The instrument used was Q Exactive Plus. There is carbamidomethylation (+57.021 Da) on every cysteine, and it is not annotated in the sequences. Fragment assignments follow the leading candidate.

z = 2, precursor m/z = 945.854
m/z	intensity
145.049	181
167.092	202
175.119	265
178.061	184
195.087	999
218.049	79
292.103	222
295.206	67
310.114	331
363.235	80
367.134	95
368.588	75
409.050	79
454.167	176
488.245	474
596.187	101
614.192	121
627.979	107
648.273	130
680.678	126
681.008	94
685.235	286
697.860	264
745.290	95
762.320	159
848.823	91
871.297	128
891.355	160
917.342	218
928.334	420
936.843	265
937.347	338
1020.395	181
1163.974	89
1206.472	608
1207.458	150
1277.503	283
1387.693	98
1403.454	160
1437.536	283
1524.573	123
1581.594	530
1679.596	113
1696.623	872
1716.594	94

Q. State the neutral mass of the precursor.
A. 1889.693 Da, which is the difference m/z − 1.00728 multiplied by 2.

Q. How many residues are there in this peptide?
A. The peptide has 17 residues.

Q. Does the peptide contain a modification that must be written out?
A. No, none.

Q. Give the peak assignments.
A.
m/z 195.087: b2
m/z 1696.623: y15
m/z 1206.472: y10
m/z 1581.594: y14
m/z 488.245: y4
m/z 937.347: prec-NH3²⁺
m/z 310.114: b3
m/z 685.235: b7
m/z 1277.503: y11
m/z 1437.536: y12
m/z 936.843: prec-H2O²⁺
m/z 175.119: y1
m/z 292.103: b3-H2O
m/z 917.342: y16²⁺
m/z 167.092: a2
m/z 1020.395: y8
m/z 454.167: b5
m/z 891.355: y7
m/z 1403.454: b13
m/z 762.320: y6
m/z 1207.458: y10 13C
m/z 648.273: y5
m/z 871.297: b9
m/z 1524.573: y13
m/z 614.192: b6
m/z 1679.596: y15-NH3
m/z 596.187: b6-H2O
m/z 367.134: b4
m/z 745.290: y6-NH3
m/z 1716.594: b16
m/z 848.823: y15²⁺

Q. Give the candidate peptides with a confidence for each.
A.
  GHDGSCAGEEENCPSER (0.99)

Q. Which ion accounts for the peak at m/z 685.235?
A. The peak at m/z 685.235 is assigned to b7, which represents the first 7 residues (GHDGSCA), charge 1+.

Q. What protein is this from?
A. Rho GTPase-activating protein 11A (Arhgap11a, Q80Y19), residues 636 to 652.